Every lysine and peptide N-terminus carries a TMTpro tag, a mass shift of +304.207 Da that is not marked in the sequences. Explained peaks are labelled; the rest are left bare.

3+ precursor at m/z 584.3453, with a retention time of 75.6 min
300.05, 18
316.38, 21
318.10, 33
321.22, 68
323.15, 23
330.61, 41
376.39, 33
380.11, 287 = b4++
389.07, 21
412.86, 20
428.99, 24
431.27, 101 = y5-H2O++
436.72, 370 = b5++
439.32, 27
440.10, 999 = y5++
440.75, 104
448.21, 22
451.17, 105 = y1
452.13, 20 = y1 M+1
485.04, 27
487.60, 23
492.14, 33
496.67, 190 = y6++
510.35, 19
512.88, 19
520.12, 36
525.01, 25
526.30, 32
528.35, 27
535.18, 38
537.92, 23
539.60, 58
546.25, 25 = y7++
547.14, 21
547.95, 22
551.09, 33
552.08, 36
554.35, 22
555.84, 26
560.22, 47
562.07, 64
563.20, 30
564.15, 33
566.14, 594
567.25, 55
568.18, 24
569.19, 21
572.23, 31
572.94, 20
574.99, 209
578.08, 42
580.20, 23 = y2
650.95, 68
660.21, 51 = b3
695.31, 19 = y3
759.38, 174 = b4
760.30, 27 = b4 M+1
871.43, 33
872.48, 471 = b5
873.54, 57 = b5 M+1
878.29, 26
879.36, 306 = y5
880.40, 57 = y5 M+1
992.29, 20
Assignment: QNIVLPSDEK [99%]
Formula: C65[13C]14H133N15[15N]4O24
Monoisotopic mass: 1750.0122 Da
Precursor error: +1.1 ppm
Explained intensity: 59%
Bonds covered: 6 of 9
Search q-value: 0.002
Protein match: OTU domain-containing protein 4 (OTUD4, Q01804)
Residues: 878-887
Stretches of unproven order: Q1-I3, P6-S7

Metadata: Taxonomy: Homo sapiens. Conditions of this sample: strain: THP-1; material: cells, anti-FLAG immunoprecipitate; treatment: anti-FLAG pull-down; mixed bait: parental, FLAG-KANSL2, FLAG-KANSL3, FLAG-KAT8. Proteolysis: trypsin. The fragmentation method was CID, and the measurements were made on Orbitrap Fusion Lumos. MS2 resolution: low (0.5 m/z tolerance).